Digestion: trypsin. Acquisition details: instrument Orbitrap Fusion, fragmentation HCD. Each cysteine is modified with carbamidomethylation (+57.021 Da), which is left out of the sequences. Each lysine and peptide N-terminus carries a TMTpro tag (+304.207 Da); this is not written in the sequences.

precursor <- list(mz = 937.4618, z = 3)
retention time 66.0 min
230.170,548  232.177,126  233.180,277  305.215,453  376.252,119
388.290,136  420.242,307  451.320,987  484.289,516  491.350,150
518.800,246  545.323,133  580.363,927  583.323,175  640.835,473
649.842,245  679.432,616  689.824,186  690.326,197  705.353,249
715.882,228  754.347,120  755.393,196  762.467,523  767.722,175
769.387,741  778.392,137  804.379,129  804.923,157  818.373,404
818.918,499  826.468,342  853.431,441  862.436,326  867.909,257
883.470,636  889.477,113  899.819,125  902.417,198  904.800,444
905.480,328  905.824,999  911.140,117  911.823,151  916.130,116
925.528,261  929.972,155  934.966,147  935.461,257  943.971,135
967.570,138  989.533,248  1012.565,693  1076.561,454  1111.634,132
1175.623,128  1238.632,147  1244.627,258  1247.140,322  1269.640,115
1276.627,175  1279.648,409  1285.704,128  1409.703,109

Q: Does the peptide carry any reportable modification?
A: Yes, namely phosphorylation on S4 and oxidation on M12.

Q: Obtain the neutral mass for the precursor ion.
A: With 1.00728 as the proton mass, (m/z − 1.00728) × 3 = 2809.364 Da.

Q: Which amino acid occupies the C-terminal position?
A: K = lysine.

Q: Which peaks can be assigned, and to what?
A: 305.215 (intact tag) | 420.242 (b(1)) | 451.320 (y(1)) | 484.289 (b(3)++) | 518.800 (b(4)-H3PO4++) | 580.363 (y(2)) | 583.323 (b(5)-H3PO4++) | 640.835 (b(6)-H3PO4++) | 679.432 (y(3)) | 689.824 (b(6)++) | 690.326 (b(6)++ isotope) | 705.353 (b(7)-H3PO4++) | 754.347 (b(7)++) | 762.467 (y(4)-CH4SO) | 769.387 (b(8)-H3PO4++) | 818.373 (b(8)++) | 818.918 (b(9)-H3PO4++) | 826.468 (y(4)) | 862.436 (b(10)-H3PO4++) | 867.909 (b(9)++) | 902.417 (b(10)-H2O++) | 904.800 (precursor-H3PO4+++) | 916.130 (precursor-CH4SO+++) | 925.528 (y(5)-CH4SO) | 943.971 (b(11)-H3PO4++) | 967.570 (b(3)) | 989.533 (y(5)) | 1012.565 (y(6)-CH4SO) | 1076.561 (y(6)) | 1111.634 (y(7)-CH4SO) | 1175.623 (y(7)) | 1409.703 (b(7)-H3PO4)

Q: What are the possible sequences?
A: DKDS(+79.97)EDEQVSYM(+15.99)VEK, 99%